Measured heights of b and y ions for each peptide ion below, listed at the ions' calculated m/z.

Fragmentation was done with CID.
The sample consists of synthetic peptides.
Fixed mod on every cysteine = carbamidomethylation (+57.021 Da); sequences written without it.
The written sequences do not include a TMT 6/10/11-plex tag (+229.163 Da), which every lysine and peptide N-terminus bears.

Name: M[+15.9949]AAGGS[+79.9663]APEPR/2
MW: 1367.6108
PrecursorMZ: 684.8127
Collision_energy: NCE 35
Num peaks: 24
272.172 97 y2+
285.156 2 y5++
368.655 4 y6++
377.206 13 b1+
397.166 2 y7++
401.214 3 y3+
425.676 2 y8++
448.243 8 b2+
461.195 3 y9++
496.714 5 y10++
498.267 59 y4+
519.280 10 b3+
569.304 100 y5+
576.301 11 b4+
633.323 9 b5+
736.303 6 y6+
793.324 1 y7+
800.321 3 b6+
850.345 3 y8+
871.358 7 b7+
921.383 6 y9+
992.420 8 y10+
1097.454 49 b9+
1194.506 5 b10+

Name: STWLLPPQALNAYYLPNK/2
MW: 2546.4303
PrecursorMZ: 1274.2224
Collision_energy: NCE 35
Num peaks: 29
376.276 4 y1+
418.250 5 b2+
587.371 30 y3+
604.329 24 b3+
700.456 16 y4+
717.413 59 b4+
762.425 1 y11++
830.497 100 b5+
859.477 21 y13++
863.519 9 y5+
927.550 4 b6+
1026.582 8 y6+
1097.619 6 y7+
1116.125 4 y17++
1211.662 9 y8+
1223.699 6 b9+
1324.746 2 y9+
1336.783 3 b10+
1395.783 6 y10+
1450.826 1 b11+
1521.863 4 b12+
1523.842 5 y11+
1620.895 4 y12+
1684.926 4 b13+
1717.948 100 y13+
1831.031 7 y14+
1847.989 3 b14+
1944.116 1 y15+
1961.073 8 b15+

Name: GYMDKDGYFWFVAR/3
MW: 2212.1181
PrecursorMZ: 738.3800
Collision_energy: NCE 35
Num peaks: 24
287.192 2 b1+
345.224 1 y3+
450.255 3 b2+
492.293 3 y4+
527.294 5 b5++
581.295 4 b3+
584.807 96 b6++
613.318 7 b7++
678.372 6 y5+
694.850 22 b8++
696.322 56 b4+
759.409 100 y10++
768.384 36 b9++
816.922 5 y11++
825.441 5 y6+
861.424 15 b10++
882.443 6 y12++
934.958 39 b11++
963.974 3 y13++
984.492 19 b12++
988.504 2 y7+
1020.010 27 b13++
1045.525 53 y8+
1160.552 3 y9+

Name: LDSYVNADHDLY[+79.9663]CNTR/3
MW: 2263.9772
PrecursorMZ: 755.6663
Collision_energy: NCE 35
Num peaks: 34
276.167 2 y2+
343.254 4 b1+
390.210 3 y3+
458.281 21 b2+
545.313 11 b3+
550.240 17 y4+
579.724 75 y8++
622.809 40 b9++
637.237 12 y9++
672.756 14 y10++
680.323 100 b10++
708.377 39 b4+
729.777 42 y11++
736.865 29 b11++
779.311 5 y12++
793.270 26 y5+
807.445 31 b5+
858.379 23 b12++
860.843 2 y13++
904.359 17 y14++
906.354 49 y6+
921.488 22 b6+
938.395 6 b13++
961.872 7 y15++
992.525 19 b7+
995.416 11 b14++
1021.381 62 y7+
1045.940 6 b15++
1107.552 74 b8+
1158.440 10 y8+
1244.611 1 b9+
1273.467 7 y9+
1344.504 2 y10+
1458.547 2 y11+

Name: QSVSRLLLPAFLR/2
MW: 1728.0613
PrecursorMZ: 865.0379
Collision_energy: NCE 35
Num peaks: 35
288.203 6 y2+
358.229 44 b1+
358.726 22 y6++
415.268 6 y7++
435.271 6 y3+
445.261 28 b2+
506.309 17 y4+
507.319 17 b7++
544.329 28 b3+
549.861 22 y9++
563.861 33 b8++
593.377 17 y10++
603.361 72 y5+
612.387 28 b9++
631.361 17 b4+
642.911 17 y11++
647.906 72 b10++
686.427 22 y12++
716.445 44 y6+
721.440 100 b11++
777.982 83 b12++
787.462 100 b5+
829.529 56 y7+
900.546 11 b6+
942.614 56 y8+
1013.630 39 b7+
1098.715 44 y9+
1126.715 94 b8+
1185.747 17 y10+
1223.767 6 b9+
1284.815 6 y11+
1294.804 17 b10+
1371.847 11 y12+
1441.873 22 b11+
1554.957 78 b12+